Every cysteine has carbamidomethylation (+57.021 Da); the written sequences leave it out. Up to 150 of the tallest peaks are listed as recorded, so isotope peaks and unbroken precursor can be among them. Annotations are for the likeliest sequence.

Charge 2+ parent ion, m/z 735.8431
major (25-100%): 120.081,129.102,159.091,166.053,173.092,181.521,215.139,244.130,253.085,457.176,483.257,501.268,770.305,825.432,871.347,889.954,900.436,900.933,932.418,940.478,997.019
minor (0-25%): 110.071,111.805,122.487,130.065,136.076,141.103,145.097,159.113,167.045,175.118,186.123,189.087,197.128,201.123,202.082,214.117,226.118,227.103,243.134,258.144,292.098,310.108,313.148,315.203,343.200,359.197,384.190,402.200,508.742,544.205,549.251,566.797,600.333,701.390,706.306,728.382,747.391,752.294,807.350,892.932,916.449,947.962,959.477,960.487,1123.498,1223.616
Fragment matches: [(120.08, "imm F"), (145.10, "a2"), (166.05, "y1"), (173.09, "b2"), (189.09, "y2-CH4SO"), (201.12, "VT internal"), (226.12, "b3-H2O"), (227.10, "PE internal"), (244.13, "b3"), (253.09, "y2"), (258.14, "AVS internal"), (292.10, "y3-H2O"), (310.11, "y3"), (315.20, "a4"), (343.20, "b4"), (457.18, "y4"), (483.26, "b6-H2O"), (501.27, "b6"), (544.21, "y5"), (600.33, "b7"), (701.39, "b8"), (706.31, "y7-CH4SO"), (752.29, "y7-H2O"), (770.31, "y7"), (807.35, "y8-CH4SO"), (871.35, "y8")]
Interpretation: TAAVSAVTPESFGSM[Oxidation] [99%]
Modifications: oxidation on M15
Formula: C62H99N15O24S
Theoretical neutral mass: 1469.6708 Da
Precursor error: +0.6 ppm
Explained intensity: 48%
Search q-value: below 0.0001
Protein's organism: Toxoplasma gondii
Measured neutral mass: 1469.672 Da

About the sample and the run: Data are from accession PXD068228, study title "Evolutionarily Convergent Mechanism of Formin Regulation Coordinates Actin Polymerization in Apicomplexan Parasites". The sample material stems from Toxoplasma gondii ME49. Sample details: strain: ME49; extract: in-gel tryptic digest. Protease used: trypsin. For these measurements the instrument was Orbitrap Eclipse.